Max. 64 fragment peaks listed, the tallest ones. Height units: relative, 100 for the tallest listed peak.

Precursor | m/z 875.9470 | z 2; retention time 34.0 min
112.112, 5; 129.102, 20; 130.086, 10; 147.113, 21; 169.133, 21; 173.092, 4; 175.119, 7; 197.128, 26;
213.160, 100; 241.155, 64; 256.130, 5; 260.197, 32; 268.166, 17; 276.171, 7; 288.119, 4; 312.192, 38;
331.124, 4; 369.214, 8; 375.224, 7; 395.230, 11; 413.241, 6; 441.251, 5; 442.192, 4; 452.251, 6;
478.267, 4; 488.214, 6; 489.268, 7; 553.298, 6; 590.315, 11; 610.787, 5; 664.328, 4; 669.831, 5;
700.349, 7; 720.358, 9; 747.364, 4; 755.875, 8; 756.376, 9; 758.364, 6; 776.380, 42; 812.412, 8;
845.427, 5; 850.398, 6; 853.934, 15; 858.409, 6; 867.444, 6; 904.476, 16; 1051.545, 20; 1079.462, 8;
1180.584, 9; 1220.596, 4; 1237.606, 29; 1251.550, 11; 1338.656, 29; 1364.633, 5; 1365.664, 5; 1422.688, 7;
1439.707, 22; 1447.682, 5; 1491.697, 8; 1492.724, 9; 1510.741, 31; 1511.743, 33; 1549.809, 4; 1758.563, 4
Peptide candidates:
* [Delta:H(2)C(2)]-TLATTGEFKGETNDLK, probability 0.80
Observed mass: 1749.879 Da
Ion assignments:
m/z 129.10: y1-H2O
m/z 130.09: y1-NH3
m/z 147.11: y1
m/z 173.09: internal-AT
m/z 213.16: a2
m/z 241.16: b2
m/z 260.20: y2
m/z 276.17: internal-FK
m/z 288.12: internal-TGE
m/z 312.19: b3
m/z 331.12: internal-TND
m/z 375.22: y3
m/z 395.23: b4-H2O
m/z 413.24: b4
m/z 489.27: y4
m/z 553.30: b6-H2O
m/z 590.32: y5
m/z 669.83: y12++
m/z 700.35: b7
m/z 720.36: y13++
m/z 747.36: y14-NH3++
m/z 755.88: y14++
m/z 756.38: y14++ 13C
m/z 758.36: y7-H2O
m/z 776.38: y7
m/z 812.41: y15++
m/z 904.48: y8
m/z 1051.55: y9
m/z 1180.58: y10
m/z 1237.61: y11
m/z 1338.66: y12
m/z 1422.69: y13-NH3
m/z 1439.71: y13
m/z 1491.70: b14
m/z 1492.72: y14-H2O
m/z 1510.74: y14
m/z 1511.74: y14 13C

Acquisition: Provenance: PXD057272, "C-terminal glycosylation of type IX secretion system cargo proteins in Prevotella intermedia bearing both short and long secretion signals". The sample comes from Prevotella intermedia ATCC 25611 = DSM 20706. Sample conditions: strain: ATCC 25611; medium: brain-heart infusion and tryptic soy broth with hemin, vitamin K and cysteine; time: 24 h growth. Cleavage enzyme: trypsin. MS used: Orbitrap Fusion Lumos.